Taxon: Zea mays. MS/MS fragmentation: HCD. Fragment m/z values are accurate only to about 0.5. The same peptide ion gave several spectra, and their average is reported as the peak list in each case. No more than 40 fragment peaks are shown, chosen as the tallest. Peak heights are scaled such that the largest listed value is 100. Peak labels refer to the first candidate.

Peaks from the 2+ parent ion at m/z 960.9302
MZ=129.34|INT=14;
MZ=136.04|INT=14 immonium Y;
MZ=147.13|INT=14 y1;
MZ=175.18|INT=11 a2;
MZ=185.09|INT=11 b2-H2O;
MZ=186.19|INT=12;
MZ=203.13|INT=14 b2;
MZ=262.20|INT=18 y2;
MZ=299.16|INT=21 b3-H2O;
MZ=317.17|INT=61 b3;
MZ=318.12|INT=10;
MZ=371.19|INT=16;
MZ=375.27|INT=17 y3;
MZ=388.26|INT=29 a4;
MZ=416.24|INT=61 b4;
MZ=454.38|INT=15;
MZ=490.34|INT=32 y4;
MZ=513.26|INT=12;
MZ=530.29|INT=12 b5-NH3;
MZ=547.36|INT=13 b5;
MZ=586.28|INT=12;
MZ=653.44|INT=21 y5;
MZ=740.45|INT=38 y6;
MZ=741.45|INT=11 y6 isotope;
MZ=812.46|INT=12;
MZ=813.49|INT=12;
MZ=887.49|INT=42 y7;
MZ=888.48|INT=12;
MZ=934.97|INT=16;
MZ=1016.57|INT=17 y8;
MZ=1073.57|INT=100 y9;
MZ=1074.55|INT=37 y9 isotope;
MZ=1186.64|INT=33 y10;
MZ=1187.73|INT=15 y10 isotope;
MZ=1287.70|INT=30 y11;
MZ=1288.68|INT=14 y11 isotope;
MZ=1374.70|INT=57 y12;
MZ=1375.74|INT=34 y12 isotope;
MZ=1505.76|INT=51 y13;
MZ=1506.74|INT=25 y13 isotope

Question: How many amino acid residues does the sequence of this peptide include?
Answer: Length: 17 residues.

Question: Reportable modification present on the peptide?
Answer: No modifications to list.

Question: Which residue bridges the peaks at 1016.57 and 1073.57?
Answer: Between the peaks lies a gap of 57.00, matching glycine (G), for which the residue mass is 57.02.

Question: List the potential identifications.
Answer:
- DSNVMSTLGEFSYDLDK [99%]